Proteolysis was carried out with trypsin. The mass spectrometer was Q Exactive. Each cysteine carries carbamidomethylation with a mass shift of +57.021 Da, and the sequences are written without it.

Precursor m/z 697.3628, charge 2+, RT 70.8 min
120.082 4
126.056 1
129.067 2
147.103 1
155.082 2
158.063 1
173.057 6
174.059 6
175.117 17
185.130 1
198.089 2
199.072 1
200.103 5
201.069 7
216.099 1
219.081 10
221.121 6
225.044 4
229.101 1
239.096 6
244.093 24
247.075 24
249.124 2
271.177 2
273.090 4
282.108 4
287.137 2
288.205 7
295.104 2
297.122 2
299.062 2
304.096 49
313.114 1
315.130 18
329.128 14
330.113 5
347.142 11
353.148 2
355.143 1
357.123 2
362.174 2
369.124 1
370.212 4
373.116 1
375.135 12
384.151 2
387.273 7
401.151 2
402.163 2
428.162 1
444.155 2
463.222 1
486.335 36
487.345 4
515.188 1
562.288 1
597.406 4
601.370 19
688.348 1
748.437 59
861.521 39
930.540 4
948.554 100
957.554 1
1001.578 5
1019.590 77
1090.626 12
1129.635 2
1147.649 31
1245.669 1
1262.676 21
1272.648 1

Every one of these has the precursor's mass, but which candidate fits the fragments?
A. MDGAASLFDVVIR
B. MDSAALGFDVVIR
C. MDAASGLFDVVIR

Option A. For the b and y ions, the match counts are 14 for A, 9 for B and 10 for C.

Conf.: 99%
Fragment assignments:
948.554 → y8
1019.590 → y9
748.437 → y6
304.096 → b3
861.521 → y7
1147.649 → y11
244.093 → int(DGA)
247.075 → b2
1262.676 → y12
601.370 → y5
315.130 → int(DGAA)
175.117 → y1
1090.626 → y10
375.135 → b4
347.142 → a4
219.081 → a2
288.205 → y2
387.273 → y3
173.057 → int(DG)
1001.578 → y9-H2O
200.103 → int(GAA)
120.082 → imm. F
930.540 → y8-H2O
271.177 → y2-NH3
129.067 → int(GA)
357.123 → b4-H2O
362.174 → int(FDV)
1129.635 → y11-H2O
287.137 → int(GAAS)
515.188 → b6-H2O
428.162 → b5-H2O
463.222 → int(SLFD)